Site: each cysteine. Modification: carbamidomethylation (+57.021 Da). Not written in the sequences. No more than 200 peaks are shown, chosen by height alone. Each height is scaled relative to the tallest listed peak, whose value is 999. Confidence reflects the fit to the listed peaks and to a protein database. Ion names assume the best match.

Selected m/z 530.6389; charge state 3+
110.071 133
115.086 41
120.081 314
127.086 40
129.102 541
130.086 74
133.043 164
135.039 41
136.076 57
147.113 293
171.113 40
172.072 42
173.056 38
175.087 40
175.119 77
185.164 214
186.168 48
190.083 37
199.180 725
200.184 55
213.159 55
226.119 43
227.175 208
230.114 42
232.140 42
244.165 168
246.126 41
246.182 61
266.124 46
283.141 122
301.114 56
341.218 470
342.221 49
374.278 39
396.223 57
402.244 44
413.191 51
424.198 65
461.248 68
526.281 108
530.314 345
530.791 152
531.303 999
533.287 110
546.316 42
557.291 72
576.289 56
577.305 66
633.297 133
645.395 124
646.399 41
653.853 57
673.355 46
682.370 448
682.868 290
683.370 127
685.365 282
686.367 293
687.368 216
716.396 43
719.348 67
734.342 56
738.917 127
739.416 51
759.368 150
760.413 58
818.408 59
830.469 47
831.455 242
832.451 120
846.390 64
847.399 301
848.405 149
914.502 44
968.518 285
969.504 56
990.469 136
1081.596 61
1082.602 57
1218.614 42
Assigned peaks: y1 147.113; y2 246.182; y3 374.278; y5 546.316; y6 645.395; y7 760.413; y8 831.455; y9 968.518; y10 1081.596; y12(2+) 653.853; y13(2+) 682.370; y14(2+) 738.917; b2 227.175; y1-18 129.102; y1-17 130.086; y13-18(2+) 673.355; a2 199.180; internal GPQ 283.141; internal LGPQ 396.223; imm(H) 110.071; a2 isotope 200.184; y6 isotope 646.399; y13(2+) isotope 682.868; y13(2+) 2nd isotope 683.370; y14(2+) isotope 739.416; y10 isotope 1082.602
Possible sequences: {"ILGPQLHADVGDKVK": "99%"}
Molecular formula: C71H120N20O21 | Theoretical neutral mass: 1588.8937 Da | Precursor mass error: +0.7 ppm | Matched intensity: 40% | Cleavages seen: 12 of 14 | Organism: Homo sapiens

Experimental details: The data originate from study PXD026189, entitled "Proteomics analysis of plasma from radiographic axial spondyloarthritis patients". In terms of species, the sample is from Homo sapiens. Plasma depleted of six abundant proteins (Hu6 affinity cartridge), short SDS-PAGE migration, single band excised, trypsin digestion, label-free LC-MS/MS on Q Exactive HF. Experimental condition: material: depleted plasma; time: baseline; treatment: none (pre-treatment); clinical group: axial spondyloarthritis, non-responder. The digestion used trypsin. Measured on Q Exactive HF.